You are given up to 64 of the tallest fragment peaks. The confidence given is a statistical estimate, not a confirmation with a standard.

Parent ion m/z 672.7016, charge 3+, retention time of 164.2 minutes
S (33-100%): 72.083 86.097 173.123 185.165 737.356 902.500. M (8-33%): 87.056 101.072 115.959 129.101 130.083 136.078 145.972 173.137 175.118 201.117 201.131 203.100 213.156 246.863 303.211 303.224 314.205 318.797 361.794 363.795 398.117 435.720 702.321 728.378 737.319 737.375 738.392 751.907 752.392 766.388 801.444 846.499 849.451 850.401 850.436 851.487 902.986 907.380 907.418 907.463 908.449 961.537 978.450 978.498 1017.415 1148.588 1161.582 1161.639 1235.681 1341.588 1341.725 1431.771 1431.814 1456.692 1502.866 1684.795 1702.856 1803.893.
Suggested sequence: LVTTVAGNVTVDKTTANALK (0.90)
Mods: none
Elemental formula: C87H154N24O30
Theoretical neutral mass: 2015.1263 Da
Error: -21.5 ppm
Share of listed intensity explained: 30%
Taxon: Limosilactobacillus reuteri
Residues the ladder does not order: L1-V2, G7-V9, T10-V11, K13-K20
Ion assignments: 72.083 imm(V) | 86.097 imm(L/I) | 87.056 imm(N) | 129.101 y_1-H2O+ | 130.083 y_1-NH3+ | 185.165 a_2+ | 213.156 b_2+ | 314.205 b_3+ | 751.907 y_15++ | 801.444 y_16++ | 846.499 y_8+ | 902.500 y_18++ | 902.986 y_18++ 13C | 961.537 y_9+ | 1161.639 y_11+ | 1431.771 y_14+
Another precursor seems to contribute: TVENDGYSAVQLGFDDKR (3+), giving 175.118 y_1+ | 303.211 y_2+ | 737.356 y_6+ | 850.436 y_7+ | 978.498 y_8+ | 1148.588 y_10+ | 1684.795 y_15+

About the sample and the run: The sample: organism: Lactobacillus reuteri; strain: ATCC 23272; material: cell pellet; time: 60 h growth; medium: MRS broth, anaerobic. Digestion: trypsin. Tandem mass spectra were obtained on TripleTOF 5600.